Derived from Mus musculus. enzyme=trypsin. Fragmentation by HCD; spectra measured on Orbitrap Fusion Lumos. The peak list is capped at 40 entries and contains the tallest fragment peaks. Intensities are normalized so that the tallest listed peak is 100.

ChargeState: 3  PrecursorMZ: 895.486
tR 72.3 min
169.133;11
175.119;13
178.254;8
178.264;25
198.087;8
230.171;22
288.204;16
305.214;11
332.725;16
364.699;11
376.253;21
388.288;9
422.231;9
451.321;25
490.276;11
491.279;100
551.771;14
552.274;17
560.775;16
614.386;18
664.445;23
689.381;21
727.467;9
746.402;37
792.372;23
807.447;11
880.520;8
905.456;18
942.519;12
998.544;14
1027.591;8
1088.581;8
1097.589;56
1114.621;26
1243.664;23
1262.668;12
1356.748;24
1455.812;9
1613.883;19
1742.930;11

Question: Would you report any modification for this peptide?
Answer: Yes, modified as follows: a TMTpro tag on the N-terminus and a TMTpro tag on K18.

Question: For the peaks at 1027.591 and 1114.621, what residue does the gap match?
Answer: Delta = 87.030; match: serine (S) (residue mass 87.032).

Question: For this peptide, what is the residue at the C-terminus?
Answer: R (arginine).

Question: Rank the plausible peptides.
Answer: [TMTpro]-ADPTGPVEGTVIESFTDK[TMTpro]GR, probability 0.99

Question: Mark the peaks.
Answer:
mz,ion
175.119,y1
305.214,cleaved tag
332.725,y3^2
376.253,b1
491.279,b2
664.445,y3
689.381,b4
746.402,b5
807.447,y12^2
880.520,y5
942.519,b7
998.544,y16^2
1027.591,y6
1088.581,y18-18^2
1097.589,y18^2
1114.621,y7
1243.664,y8
1356.748,y9
1455.812,y10
1613.883,y12
1742.930,y13